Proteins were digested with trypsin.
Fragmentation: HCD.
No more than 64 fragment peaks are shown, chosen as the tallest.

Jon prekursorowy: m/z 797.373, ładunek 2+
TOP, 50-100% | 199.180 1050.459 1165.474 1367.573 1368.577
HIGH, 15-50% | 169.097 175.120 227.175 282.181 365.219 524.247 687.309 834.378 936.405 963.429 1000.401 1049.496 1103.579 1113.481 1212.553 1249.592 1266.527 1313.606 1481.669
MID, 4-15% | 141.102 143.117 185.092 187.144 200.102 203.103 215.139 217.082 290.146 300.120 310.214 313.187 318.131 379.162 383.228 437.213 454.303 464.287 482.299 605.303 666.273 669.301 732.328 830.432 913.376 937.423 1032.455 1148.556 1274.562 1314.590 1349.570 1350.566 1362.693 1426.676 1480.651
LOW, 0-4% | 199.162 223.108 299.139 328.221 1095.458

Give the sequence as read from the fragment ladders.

From precursor m/z 797.373 and charge 2+, the neutral mass comes to 1592.731 Da.

For the y series, read from the C-terminus and start from water plus a proton (19.018):
y1 175.120: +156.102 = R
y2 290.146: +115.026 = D
y3 437.213: +147.067 = F
y4 524.247: +87.034 = S
y5 687.309: +163.062 = Y
y6 834.378: +147.069 = F
y7 963.429: +129.051 = E
y8 1050.459: +87.030 = S
y9 1165.474: +115.015 = D
y10 1266.527: +101.053 = T
y11 1367.573: +101.046 = T
y12 1480.651: +113.078 = L/I
Beyond the last y ion, up to the whole peptide (MH+): 113.09 = L/I

b ladder from the N-terminus, baseline proton = 1.007:
b2 227.175: +226.168 = maybe L/I + L/I
b3 328.221: +101.046 = T

The spectrum is assigned to ILTTDSEFYSFDR, calculated mass 1592.736 Da. The steps do not tell L from I, so the letters chosen there are not shown by the ladders.

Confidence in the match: confident, 99%
Peaks accounted for: 175.120 -> y1+, 290.146 -> y2+, 437.213 -> y3+, 524.247 -> y4+, 687.309 -> y5+, 834.378 -> y6+, 963.429 -> y7+, 1050.459 -> y8+, 1165.474 -> y9+, 1266.527 -> y10+, 1367.573 -> y11+, 1480.651 -> y12+, 227.175 -> b2+, 328.221 -> b3+, 669.301 -> y5-H2O+, 1032.455 -> y8-H2O+, 1349.570 -> y11-H2O+, 1350.566 -> y11-NH3+, 732.328 -> y12-NH3++, 310.214 -> b3-H2O+, 199.180 -> a2+, 185.092 -> TT-H2O internal, 187.144 -> LT-CO internal, 203.103 -> TT internal, 215.139 -> LT internal, 217.082 -> TD internal, 300.120 -> TTD-H2O internal, 318.131 -> TTD internal, 1368.577 -> y11+ isotope